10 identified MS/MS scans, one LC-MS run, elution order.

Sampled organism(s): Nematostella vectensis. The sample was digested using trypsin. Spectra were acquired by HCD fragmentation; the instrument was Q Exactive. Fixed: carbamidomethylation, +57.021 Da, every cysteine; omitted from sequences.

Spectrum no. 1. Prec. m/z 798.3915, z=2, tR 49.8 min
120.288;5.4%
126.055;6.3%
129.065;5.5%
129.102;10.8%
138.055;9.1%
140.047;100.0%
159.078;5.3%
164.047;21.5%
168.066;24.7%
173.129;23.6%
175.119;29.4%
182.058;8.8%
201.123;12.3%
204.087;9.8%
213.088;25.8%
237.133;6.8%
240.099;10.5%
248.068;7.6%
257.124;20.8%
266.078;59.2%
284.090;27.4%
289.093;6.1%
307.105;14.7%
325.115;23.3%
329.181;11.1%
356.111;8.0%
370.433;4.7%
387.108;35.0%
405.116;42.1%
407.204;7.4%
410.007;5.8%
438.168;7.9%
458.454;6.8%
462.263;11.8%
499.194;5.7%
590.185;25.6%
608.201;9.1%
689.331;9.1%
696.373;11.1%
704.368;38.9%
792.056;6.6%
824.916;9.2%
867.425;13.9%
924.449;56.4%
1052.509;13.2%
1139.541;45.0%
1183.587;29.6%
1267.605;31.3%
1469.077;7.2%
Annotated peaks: 173.129 (a2); 175.119 (y1); 201.123 (b2); 329.181 (b3); 462.263 (y4); 689.331 (y13-H2O++); 704.368 (y7); 867.425 (y8); 924.449 (y9); 1052.509 (y10); 1139.541 (y11); 1267.605 (y12)
Call: SLQQSQGYGGQSTVR (secure, 99%)
PTMs: none
Theoretical neutral mass: 1594.7699 Da
Intensity explained: 32%
Precursor neutral mass: 1594.768 Da
Order not shown by the fragments: S1-L2, G9-Q11, S12-V14

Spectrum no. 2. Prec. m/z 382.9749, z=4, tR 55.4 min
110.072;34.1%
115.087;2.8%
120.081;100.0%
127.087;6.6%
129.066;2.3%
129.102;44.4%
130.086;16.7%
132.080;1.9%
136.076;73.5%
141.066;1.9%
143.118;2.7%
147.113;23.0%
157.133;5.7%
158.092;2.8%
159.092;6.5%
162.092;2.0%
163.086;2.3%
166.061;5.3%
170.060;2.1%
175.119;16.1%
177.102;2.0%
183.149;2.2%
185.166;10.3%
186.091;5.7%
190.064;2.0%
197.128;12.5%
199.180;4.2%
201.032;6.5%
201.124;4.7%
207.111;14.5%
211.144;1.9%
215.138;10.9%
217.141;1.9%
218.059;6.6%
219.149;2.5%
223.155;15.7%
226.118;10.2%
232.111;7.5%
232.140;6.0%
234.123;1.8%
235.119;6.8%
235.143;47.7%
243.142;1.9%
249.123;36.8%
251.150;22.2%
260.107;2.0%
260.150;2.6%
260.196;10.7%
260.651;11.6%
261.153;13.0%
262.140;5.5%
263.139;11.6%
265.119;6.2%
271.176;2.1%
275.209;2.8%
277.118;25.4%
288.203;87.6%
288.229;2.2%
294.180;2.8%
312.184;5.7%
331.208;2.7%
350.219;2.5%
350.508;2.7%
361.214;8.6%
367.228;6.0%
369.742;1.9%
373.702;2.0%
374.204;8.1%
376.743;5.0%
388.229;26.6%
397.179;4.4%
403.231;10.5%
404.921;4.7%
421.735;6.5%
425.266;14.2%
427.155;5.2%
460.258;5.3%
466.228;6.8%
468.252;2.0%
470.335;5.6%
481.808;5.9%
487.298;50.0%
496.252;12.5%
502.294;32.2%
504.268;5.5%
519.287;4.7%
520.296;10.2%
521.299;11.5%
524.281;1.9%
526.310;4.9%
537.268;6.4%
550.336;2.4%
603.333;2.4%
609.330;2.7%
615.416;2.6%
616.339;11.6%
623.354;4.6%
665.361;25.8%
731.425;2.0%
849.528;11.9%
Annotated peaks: 110.072 (H immonium); 129.102 (y1-H2O); 130.086 (y1-NH3); 147.113 (y1); 190.064 (a2); 218.059 (b2); 275.209 (y2); 367.228 (y9+++); 376.743 (y6++); 404.921 (y10+++); 425.266 (y7++); 481.808 (y8++); 550.336 (y9++); 615.416 (y5); 849.528 (y7)
Call: GCVIHLPHLLNKK (probable, 90%)
PTMs: only the fixed ones
Theoretical neutral mass: 1527.8708 Da
Intensity explained: 16%
Precursor neutral mass: 1527.870 Da
Order not shown by the fragments: G1-C2, L9-N11

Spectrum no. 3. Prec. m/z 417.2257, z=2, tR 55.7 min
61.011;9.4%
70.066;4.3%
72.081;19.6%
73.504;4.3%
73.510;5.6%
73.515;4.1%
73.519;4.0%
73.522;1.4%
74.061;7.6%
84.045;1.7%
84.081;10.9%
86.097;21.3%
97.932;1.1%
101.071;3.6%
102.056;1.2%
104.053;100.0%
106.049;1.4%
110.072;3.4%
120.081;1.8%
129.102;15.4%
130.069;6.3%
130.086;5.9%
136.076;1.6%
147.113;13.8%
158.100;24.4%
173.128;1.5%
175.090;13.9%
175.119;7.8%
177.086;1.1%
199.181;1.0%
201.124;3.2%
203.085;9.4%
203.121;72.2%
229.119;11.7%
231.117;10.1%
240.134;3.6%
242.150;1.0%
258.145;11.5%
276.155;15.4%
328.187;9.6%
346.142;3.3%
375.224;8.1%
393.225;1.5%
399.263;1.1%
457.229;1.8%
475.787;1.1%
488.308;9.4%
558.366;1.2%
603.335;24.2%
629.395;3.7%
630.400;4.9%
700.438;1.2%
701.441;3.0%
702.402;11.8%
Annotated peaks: 72.081 (V immonium); 84.045 (E-H2O immonium); 84.081 (K-NH3 immonium); 86.097 (L/I immonium); 102.056 (E immonium); 104.053 (M immonium); 129.102 (y1-H2O); 130.086 (y1-NH3); 147.113 (y1); 201.124 (internal-DL-CO); 203.121 (a2); 229.119 (internal-DL); 231.117 (b2); 258.145 (y2-H2O); 276.155 (y2); 328.187 (internal-VDL); 346.142 (b3); 375.224 (y3); 457.229 (internal-DLVE); 488.308 (y4); 603.335 (y5); 702.402 (y6)
Call: MVDLVEK (secure, 99%)
PTMs: none
Theoretical neutral mass: 832.4364 Da
Intensity explained: 73%
Precursor neutral mass: 832.437 Da
Order not shown by the fragments: none

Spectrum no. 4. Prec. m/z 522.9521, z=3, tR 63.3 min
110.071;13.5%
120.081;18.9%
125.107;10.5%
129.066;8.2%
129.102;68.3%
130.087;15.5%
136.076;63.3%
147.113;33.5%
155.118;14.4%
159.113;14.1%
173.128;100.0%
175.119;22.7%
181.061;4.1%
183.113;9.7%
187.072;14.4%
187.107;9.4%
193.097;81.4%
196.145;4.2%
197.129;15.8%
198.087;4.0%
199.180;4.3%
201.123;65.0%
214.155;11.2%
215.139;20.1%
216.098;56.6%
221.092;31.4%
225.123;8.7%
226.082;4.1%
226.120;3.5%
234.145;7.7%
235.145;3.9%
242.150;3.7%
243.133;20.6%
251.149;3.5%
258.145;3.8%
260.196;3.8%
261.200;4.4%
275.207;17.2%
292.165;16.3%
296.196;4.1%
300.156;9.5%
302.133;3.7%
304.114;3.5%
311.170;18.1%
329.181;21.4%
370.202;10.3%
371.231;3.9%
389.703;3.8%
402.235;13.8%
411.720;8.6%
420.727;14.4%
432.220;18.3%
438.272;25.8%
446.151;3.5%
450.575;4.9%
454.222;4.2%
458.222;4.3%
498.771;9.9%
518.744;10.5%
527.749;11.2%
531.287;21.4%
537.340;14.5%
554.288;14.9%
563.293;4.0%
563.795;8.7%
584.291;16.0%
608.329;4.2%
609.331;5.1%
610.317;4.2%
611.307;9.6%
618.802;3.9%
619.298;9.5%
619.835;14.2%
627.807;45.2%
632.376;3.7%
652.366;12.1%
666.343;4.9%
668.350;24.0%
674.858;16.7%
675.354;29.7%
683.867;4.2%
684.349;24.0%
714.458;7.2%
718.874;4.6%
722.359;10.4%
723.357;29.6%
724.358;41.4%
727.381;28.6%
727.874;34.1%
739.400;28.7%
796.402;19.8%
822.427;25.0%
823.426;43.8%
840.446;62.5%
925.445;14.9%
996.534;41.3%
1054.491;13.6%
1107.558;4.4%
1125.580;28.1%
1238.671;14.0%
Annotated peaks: 129.102 (y1-H2O); 130.087 (y1-NH3); 136.076 (Y immonium); 147.113 (y1); 173.128 (a2); 183.113 (b2-H2O); 187.072 (internal-EG); 198.087 (internal-SQ-H2O); 201.123 (b2); 214.155 (internal-QL-CO); 215.139 (internal-LE-CO); 216.098 (internal-SQ); 225.123 (internal-LE-H2O); 242.150 (internal-QL); 243.133 (internal-LE); 258.145 (internal-GVT); 275.207 (y2); 292.165 (internal-YK); 300.156 (internal-LEG); 302.133 (internal-SDV); 304.114 (internal-TSD); 311.170 (b3-H2O); 329.181 (b3); 370.202 (y6++); 411.720 (y7-H2O++); 420.727 (y7++); 438.272 (y3); 458.222 (internal-SQLE); 498.771 (y9++); 537.340 (y4); 563.293 (y10++); 610.317 (b6-H2O); 611.307 (b6-NH3); 619.835 (y11++); 652.366 (y5); 674.858 (y12-H2O++); 675.354 (y12-NH3++); 683.867 (y12++); 718.874 (y13-NH3++); 727.381 (y13++); 739.400 (y6); 822.427 (y7-H2O); 823.426 (y7-NH3); 840.446 (y7); 996.534 (y9); 1107.558 (y10-H2O); 1125.580 (y10); 1238.671 (y11)
Call: LSQLEGVTSDVYKK (secure, 99%)
PTMs: none
Theoretical neutral mass: 1565.8301 Da
Intensity explained: 59%
Precursor neutral mass: 1565.834 Da
Order not shown by the fragments: G6-V7

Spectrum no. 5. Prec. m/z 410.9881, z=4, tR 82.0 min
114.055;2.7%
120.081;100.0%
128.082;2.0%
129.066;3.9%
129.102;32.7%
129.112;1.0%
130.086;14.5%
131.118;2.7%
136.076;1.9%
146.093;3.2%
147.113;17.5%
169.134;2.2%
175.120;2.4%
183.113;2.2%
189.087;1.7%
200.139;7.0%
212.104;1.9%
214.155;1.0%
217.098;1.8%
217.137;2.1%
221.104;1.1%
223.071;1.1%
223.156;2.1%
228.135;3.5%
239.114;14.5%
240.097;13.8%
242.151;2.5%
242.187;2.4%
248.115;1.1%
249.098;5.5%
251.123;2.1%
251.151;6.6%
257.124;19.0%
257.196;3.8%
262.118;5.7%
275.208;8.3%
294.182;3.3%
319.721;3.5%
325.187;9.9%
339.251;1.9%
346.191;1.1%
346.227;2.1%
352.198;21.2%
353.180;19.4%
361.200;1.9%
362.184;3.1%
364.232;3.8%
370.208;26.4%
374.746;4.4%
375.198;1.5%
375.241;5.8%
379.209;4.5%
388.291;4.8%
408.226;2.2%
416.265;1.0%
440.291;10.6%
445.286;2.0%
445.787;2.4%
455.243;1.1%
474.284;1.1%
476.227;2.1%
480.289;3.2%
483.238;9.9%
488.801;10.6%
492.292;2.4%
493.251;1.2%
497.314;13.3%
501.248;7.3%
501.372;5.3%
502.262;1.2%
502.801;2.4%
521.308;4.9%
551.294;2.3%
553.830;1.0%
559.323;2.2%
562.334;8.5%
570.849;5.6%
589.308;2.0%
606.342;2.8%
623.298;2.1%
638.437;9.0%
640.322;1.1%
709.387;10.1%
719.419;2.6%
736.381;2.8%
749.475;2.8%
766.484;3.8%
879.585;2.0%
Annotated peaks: 120.081 (F immonium); 129.102 (y1-H2O); 130.086 (y1-NH3); 147.113 (y1); 200.139 (internal-NL-CO); 214.155 (internal-QI-CO); 223.156 (internal-HL-CO); 228.135 (internal-NL); 239.114 (b2-H2O); 240.097 (b2-NH3); 242.151 (internal-QI); 242.187 (internal-IK); 251.151 (internal-HL); 257.124 (b2); 257.196 (y2-H2O); 262.118 (internal-FN); 275.208 (y2); 319.721 (y5++); 352.198 (b3-H2O); 353.180 (b3-NH3); 364.232 (internal-HLI); 370.208 (b3); 375.241 (y6-NH3++); 379.209 (internal-LQH); 388.291 (y3); 440.291 (y7++); 483.238 (b4-H2O); 488.801 (y8-NH3++); 492.292 (internal-LQHL); 493.251 (internal-NLQH); 497.314 (y8++); 501.248 (b4); 501.372 (y4); 562.334 (y9-NH3++); 570.849 (y9++); 638.437 (y5); 879.585 (y7)
Call: QQIMFNLQHLIKK (secure, 99%)
PTMs: none
Theoretical neutral mass: 1639.9232 Da
Intensity explained: 77%
Precursor neutral mass: 1639.923 Da
Order not shown by the fragments: L7-Q8

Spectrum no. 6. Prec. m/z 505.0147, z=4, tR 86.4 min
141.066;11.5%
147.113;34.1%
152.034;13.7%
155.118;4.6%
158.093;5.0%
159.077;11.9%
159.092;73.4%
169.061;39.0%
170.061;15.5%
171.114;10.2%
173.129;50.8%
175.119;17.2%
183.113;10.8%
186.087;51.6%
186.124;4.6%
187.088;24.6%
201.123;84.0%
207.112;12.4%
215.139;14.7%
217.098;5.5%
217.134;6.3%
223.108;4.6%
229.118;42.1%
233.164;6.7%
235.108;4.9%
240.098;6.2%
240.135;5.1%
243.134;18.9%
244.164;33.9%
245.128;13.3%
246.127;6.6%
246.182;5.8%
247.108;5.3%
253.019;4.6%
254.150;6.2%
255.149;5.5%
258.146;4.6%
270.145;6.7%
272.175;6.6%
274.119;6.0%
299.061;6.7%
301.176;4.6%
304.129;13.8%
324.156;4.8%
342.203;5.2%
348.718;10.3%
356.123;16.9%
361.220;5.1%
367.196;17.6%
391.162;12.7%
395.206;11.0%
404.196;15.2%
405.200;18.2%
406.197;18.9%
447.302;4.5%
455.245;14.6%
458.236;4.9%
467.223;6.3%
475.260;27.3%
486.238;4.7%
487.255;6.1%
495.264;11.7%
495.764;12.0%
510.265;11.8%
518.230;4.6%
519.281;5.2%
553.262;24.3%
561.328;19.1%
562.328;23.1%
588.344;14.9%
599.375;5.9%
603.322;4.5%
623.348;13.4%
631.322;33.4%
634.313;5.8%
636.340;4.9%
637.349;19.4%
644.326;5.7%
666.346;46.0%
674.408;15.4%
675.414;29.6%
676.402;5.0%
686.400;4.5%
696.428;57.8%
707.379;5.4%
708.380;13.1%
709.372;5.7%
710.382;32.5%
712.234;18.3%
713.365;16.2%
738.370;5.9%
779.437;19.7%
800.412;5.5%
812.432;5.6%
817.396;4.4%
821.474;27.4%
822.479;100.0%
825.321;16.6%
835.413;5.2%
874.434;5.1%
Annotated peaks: 141.066 (b2-H2O); 147.113 (y1); 159.077 (b2); 244.164 (y2); 254.150 (b3-H2O); 487.255 (y17++++); 510.265 (y4); 623.348 (y5); 709.372 (y12++); 710.382 (y6); 800.412 (y14-NH3++)
Call: ASLEQAIHNTEISLEHPK (probable, 90%)
PTMs: none
Theoretical neutral mass: 2016.0276 Da
Intensity explained: 11%
Precursor neutral mass: 2016.030 Da
Order not shown by the fragments: L3-A6, I7-I12, E15-H16

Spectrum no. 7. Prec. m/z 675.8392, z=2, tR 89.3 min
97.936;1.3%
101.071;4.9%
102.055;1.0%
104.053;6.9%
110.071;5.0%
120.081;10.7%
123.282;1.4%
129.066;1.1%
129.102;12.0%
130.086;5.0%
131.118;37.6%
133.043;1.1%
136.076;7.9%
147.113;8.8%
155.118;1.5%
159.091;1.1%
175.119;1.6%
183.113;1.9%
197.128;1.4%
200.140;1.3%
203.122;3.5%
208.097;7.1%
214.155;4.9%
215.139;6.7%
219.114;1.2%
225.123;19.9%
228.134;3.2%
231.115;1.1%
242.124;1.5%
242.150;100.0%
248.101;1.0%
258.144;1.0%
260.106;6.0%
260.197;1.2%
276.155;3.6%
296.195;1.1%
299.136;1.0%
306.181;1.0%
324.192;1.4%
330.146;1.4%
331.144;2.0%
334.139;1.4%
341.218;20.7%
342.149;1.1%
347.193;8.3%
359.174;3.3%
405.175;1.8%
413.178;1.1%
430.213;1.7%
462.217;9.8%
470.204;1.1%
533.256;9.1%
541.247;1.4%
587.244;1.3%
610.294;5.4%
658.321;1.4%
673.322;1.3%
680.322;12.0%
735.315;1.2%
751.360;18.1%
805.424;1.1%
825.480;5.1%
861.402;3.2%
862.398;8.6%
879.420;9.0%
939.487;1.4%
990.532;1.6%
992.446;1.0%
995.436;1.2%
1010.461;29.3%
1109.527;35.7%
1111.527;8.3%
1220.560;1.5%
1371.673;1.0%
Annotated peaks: 101.071 (Q immonium); 102.055 (E immonium); 104.053 (M immonium); 120.081 (F immonium); 129.102 (y1-H2O); 130.086 (y1-NH3); 147.113 (y1); 200.140 (internal-QV-CO); 203.122 (internal-VM-CO); 214.155 (a2); 219.114 (internal-AF); 225.123 (b2-NH3); 228.134 (internal-QV); 231.115 (internal-VM); 242.150 (b2); 258.144 (y2-H2O); 260.106 (internal-MQ); 276.155 (y2); 324.192 (b3-NH3); 331.144 (internal-MQA); 334.139 (internal-FAD); 341.218 (b3); 347.193 (y3); 359.174 (internal-QVM); 405.175 (internal-AFAD); 430.213 (internal-VMQA); 462.217 (y4); 533.256 (y5); 610.294 (y11-H2O++); 680.322 (y6); 751.360 (y7); 861.402 (y8-H2O); 862.398 (y8-NH3); 879.420 (y8); 992.446 (y9-H2O); 1010.461 (y9); 1109.527 (y10); 1220.560 (y11-NH3)
Call: LQVMQAFADAEK (secure, 99%)
PTMs: none
Theoretical neutral mass: 1349.6649 Da
Intensity explained: 77%
Precursor neutral mass: 1349.664 Da
Order not shown by the fragments: L1-Q2

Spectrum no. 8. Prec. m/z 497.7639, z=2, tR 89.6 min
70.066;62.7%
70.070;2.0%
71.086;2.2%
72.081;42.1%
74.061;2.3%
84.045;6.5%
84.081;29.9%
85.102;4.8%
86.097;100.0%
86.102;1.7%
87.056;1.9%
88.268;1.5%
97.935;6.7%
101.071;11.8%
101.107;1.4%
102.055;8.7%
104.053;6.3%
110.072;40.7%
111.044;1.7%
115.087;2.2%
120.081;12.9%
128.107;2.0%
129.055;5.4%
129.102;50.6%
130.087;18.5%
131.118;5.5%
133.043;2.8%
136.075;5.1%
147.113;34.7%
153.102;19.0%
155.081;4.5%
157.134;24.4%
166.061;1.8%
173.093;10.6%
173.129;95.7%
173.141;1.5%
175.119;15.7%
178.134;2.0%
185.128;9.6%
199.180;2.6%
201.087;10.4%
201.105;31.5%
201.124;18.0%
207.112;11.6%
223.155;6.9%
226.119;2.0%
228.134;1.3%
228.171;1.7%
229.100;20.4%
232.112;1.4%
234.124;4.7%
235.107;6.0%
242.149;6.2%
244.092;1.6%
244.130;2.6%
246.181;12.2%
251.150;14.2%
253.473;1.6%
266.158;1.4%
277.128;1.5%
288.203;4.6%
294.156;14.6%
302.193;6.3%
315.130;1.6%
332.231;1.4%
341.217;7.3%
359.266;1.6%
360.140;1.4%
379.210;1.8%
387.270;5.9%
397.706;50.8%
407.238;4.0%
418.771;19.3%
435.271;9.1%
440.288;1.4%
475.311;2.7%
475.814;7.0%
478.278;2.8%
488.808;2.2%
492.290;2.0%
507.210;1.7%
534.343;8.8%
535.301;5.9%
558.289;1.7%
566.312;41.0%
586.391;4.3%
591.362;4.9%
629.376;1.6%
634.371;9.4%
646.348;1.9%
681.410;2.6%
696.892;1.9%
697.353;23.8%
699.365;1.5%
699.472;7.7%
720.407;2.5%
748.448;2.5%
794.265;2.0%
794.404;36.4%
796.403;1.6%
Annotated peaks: 70.066 (P immonium); 72.081 (V immonium); 74.061 (a1); 86.097 (L/I immonium); 104.053 (M immonium); 120.081 (F immonium); 173.129 (a2); 175.119 (y1); 201.105 (internal-PM-CO); 201.124 (b2); 229.100 (internal-PM); 288.203 (y2); 360.140 (internal-PMM); 397.706 (y6++); 435.271 (y3); 507.210 (internal-PMMF); 566.312 (y4); 697.353 (y5); 794.404 (y6)
Call: TVPMMFIR (secure, 99%)
PTMs: none
Theoretical neutral mass: 993.5140 Da
Intensity explained: 51%
Precursor neutral mass: 993.513 Da
Order not shown by the fragments: T1-V2
Another precursor seems to contribute: AENFFVLR (2+), giving 201.087 (b2); 315.130 (b3); 387.270 (y3); 534.343 (y4); 681.410 (y5)

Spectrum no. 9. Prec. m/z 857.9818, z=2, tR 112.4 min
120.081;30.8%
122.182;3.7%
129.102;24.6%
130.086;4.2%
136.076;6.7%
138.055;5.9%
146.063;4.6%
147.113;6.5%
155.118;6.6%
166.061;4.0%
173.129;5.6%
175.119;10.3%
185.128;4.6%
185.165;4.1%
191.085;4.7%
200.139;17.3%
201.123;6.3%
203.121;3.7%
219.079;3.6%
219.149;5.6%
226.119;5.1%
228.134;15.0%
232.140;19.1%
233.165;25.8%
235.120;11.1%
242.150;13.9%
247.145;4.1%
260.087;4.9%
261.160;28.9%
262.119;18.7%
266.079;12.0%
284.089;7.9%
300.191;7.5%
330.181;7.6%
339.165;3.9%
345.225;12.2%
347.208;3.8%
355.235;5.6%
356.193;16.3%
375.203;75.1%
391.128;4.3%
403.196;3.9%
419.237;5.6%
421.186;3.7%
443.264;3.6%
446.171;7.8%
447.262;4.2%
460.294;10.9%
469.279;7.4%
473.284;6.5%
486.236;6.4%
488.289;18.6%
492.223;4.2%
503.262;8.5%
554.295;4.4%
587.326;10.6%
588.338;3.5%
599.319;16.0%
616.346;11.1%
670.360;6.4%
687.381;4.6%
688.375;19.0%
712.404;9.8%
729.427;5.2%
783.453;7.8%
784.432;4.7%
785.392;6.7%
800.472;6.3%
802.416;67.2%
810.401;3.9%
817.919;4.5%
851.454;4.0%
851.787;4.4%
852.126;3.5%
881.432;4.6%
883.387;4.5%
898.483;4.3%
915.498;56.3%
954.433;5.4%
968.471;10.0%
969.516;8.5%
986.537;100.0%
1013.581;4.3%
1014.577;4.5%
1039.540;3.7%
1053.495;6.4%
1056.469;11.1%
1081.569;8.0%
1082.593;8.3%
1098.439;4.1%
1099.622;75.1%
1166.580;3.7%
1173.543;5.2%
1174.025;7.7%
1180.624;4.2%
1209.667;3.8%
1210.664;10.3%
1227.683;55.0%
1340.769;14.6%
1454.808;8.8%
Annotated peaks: 120.081 (F immonium); 175.119 (y1); 185.128 (internal-LA); 200.139 (internal-NL-CO); 228.134 (internal-NL); 232.140 (y2); 233.165 (a2); 242.150 (internal-LQ); 261.160 (b2); 262.119 (internal-FN); 345.225 (y3); 347.208 (a3); 355.235 (internal-LQL); 356.193 (internal-NLQ); 375.203 (b3); 460.294 (a4); 469.279 (internal-NLQL); 473.284 (y4); 488.289 (b4); 503.262 (internal-FNLQ); 587.326 (y5); 599.319 (b5-NH3); 616.346 (b5); 670.360 (y6-H2O); 688.375 (y6); 712.404 (b6-NH3); 729.427 (b6); 785.392 (y7-NH3); 800.472 (b7); 802.416 (y7); 898.483 (y8-NH3); 915.498 (y8); 969.516 (y9-NH3); 986.537 (y9); 1082.593 (y10-NH3); 1099.622 (y10); 1209.667 (y11-H2O); 1210.664 (y11-NH3); 1227.683 (y11); 1340.769 (y12); 1454.808 (y13)
Call: IFNLQLAINTNQLGR (secure, 99%)
PTMs: none
Theoretical neutral mass: 1713.9526 Da
Intensity explained: 71%
Precursor neutral mass: 1713.949 Da
Order not shown by the fragments: I1-F2

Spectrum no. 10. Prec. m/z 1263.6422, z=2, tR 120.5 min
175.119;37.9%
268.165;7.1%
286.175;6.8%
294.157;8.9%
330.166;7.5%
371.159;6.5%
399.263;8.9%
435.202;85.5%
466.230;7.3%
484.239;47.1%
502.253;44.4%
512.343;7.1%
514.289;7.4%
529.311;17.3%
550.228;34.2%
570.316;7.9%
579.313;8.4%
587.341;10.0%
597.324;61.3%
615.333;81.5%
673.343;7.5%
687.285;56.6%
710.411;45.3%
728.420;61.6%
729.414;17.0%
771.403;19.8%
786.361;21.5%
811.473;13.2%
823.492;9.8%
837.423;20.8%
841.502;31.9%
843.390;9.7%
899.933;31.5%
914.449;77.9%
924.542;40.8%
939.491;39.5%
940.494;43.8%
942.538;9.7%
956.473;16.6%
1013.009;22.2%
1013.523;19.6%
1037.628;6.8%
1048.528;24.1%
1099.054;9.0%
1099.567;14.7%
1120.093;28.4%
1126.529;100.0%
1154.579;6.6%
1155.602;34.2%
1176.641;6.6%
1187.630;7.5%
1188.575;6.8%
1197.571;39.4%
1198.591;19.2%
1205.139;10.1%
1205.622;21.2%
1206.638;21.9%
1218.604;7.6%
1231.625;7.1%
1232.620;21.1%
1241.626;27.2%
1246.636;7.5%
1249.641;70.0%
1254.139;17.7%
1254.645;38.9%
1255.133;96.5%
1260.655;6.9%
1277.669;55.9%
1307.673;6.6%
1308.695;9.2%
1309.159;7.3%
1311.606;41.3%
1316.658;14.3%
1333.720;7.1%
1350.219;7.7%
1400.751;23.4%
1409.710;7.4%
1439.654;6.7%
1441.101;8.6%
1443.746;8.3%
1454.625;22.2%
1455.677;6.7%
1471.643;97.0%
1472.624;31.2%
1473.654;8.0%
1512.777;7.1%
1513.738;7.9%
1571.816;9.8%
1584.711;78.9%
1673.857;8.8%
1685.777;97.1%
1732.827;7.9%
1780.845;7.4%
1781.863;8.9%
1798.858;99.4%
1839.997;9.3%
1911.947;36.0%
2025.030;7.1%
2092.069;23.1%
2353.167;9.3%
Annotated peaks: 175.119 (y1); 268.165 (internal-LTA-H2O); 286.175 (internal-LTA); 330.166 (b3); 399.263 (internal-LTAL); 435.202 (y3); 484.239 (b5-H2O); 502.253 (b5); 550.228 (y4); 587.341 (a6); 597.324 (b6-H2O); 615.333 (b6); 687.285 (y5); 710.411 (b7-H2O); 728.420 (b7); 786.361 (y6); 823.492 (b8-H2O); 841.502 (b8); 843.390 (y14++); 899.933 (y15++); 914.449 (y7); 924.542 (b9-H2O); 942.538 (b9); 956.473 (y16++); 1013.009 (y17++); 1037.628 (b10-H2O); 1048.528 (y18++); 1099.054 (y19++); 1126.529 (y9); 1155.602 (y20++); 1197.571 (y10); 1254.645 (p-H2O++); 1255.133 (p-NH3++); 1311.606 (y11); 1400.751 (b13); 1454.625 (y12-NH3); 1471.643 (y12); 1584.711 (y13); 1685.777 (y14); 1780.845 (y15-H2O); 1781.863 (y15-H2O iso1); 1798.858 (y15); 1839.997 (b17); 1911.947 (y16); 2025.030 (y17); 2092.069 (b19)
Call: TDLTALILTLCNAPDKVHDMER (secure, 99%)
PTMs: only the fixed ones
Theoretical neutral mass: 2525.2618 Da
Intensity explained: 69%
Precursor neutral mass: 2525.270 Da
Order not shown by the fragments: T1-D2, P14-D15, M20-E21